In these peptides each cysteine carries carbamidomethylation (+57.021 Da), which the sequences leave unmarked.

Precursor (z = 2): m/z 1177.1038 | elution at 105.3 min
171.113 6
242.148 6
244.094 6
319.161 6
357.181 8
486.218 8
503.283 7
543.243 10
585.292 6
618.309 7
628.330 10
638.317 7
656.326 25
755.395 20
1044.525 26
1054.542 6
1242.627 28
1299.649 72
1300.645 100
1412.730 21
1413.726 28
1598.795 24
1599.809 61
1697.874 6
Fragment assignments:
m/z 319.161: y3 +GDK
m/z 503.283: y5 +AL
m/z 618.309: y6 +D
m/z 1044.525: y10
m/z 1242.627: y12 +PT
m/z 1299.649: y13 +G
m/z 1412.730: y14 +I
m/z 1598.795: y15 +W
m/z 1697.874: y16 +V
m/z 171.113: b2 +AV
m/z 486.218: b5 +EDA
m/z 543.243: b6 +G
m/z 656.326: b7 +L
m/z 755.395: b8 +V
m/z 638.317: b7-H2O
m/z 628.330: a7
m/z 242.148: internal-AGL
m/z 244.094: internal-DAG
m/z 1300.645: y13+i
m/z 1413.726: y14+i
Top candidate: AVEDAGLVWIGPTPESIDALGDK
Confidence: firm
Modifications: none
Precursor error: +3.5 ppm
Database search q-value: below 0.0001
Order not fixed by the main ion series: A1-V2, E3-A5, P12-T13, P14-I17, A19-L20, G21-K23

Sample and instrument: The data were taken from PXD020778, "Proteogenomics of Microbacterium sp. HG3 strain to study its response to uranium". Source species: Microbacterium sp. Sample conditions: strain: HG3. Proteolytic enzyme: trypsin. Tandem mass spectra were obtained on Q Exactive HF.